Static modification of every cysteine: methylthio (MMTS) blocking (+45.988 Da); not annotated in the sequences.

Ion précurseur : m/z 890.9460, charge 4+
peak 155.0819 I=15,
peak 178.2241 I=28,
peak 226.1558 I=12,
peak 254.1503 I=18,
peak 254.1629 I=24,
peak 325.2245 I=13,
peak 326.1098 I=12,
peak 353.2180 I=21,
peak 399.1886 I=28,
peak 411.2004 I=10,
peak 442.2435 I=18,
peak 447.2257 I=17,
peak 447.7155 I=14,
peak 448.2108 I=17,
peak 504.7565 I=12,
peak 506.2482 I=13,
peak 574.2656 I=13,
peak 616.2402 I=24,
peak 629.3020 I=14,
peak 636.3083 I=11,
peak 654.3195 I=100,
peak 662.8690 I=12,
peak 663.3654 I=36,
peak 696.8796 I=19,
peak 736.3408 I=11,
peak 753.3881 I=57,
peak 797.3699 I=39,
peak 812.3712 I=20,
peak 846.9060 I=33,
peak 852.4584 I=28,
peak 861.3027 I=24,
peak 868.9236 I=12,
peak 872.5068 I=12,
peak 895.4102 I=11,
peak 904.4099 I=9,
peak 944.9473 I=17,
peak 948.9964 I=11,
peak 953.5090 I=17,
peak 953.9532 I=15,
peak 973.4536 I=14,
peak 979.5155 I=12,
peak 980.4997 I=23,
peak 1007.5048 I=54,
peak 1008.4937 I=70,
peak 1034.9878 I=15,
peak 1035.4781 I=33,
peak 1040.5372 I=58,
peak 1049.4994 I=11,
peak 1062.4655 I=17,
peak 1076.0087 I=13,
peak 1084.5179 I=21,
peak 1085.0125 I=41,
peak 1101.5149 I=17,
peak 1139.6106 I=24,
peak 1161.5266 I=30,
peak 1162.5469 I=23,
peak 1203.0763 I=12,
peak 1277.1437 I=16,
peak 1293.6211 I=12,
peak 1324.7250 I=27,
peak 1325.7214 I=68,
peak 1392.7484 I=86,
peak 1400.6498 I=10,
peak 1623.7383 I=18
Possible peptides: not identified
Precursor neutral mass: 3559.755 Da

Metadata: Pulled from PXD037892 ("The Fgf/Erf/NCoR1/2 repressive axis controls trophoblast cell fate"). The sample was sourced from Mus musculus. Sample conditions: strain: TSGFP trophoblast stem cell line; material: trophoblast stem cells; genotype: Tbl1x-3xFlag overexpression; treatment: PD0325901; dose: 3 µM; extract: anti-FLAG co-immunoprecipitation of nuclear extract, on-bead digest; method: Orbitrap Fusion Lumos. The proteins underwent trypsin digestion. The technique used to fragment the peptides was HCD.